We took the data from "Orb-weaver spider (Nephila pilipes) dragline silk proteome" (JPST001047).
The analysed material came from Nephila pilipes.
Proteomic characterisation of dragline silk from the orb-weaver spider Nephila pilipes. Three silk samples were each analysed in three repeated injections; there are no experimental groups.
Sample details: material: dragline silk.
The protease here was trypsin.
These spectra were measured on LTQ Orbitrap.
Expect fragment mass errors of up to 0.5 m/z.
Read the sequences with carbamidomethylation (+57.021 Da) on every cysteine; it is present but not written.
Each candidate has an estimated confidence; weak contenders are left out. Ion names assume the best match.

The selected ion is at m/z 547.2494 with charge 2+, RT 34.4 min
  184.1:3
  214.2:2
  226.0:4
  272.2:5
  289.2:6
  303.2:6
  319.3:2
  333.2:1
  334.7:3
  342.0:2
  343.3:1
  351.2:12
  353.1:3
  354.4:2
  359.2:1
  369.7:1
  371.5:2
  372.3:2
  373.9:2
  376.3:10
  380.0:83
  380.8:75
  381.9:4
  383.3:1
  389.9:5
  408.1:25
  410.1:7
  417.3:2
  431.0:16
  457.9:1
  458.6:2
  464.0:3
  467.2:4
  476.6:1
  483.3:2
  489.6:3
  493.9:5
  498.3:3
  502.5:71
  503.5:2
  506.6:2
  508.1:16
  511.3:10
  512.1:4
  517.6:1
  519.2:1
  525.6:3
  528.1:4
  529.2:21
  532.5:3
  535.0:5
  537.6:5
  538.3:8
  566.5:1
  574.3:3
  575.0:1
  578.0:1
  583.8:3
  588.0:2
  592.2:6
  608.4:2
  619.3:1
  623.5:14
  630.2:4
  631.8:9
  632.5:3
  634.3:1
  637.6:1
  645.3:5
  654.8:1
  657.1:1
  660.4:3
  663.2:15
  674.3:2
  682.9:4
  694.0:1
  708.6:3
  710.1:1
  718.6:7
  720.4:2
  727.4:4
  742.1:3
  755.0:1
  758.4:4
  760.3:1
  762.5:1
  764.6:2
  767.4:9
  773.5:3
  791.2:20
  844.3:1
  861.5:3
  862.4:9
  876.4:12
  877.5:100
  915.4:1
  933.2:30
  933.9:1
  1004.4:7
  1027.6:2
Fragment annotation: [(303.2, "y(4)"), (431.0, "y(6)"), (502.5, "y(7)"), (630.2, "y(9)"), (464.0, "b(5)"), (592.2, "b(7)"), (663.2, "b(8)"), (791.2, "b(10)"), (862.4, "b(11)"), (933.2, "b(12)"), (1004.4, "b(13)"), (574.3, "b(7)-H2O"), (645.3, "b(8)-H2O"), (503.5, "y(7) 13C")]
Candidate: GYGGEGAAGAAAAA (prob. 99%)
Modifications: none
Chemical formula: C45H68N14O18
Monoisotopic mass: 1092.4836 Da
Explained intensity: 25%
Bonds covered: 7 of 13
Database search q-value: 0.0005
Taxon: Nephila pilipes
Neutral mass: 1092.484 Da
Order not shown by the fragments: G1-E5, G6-A7, G9-A10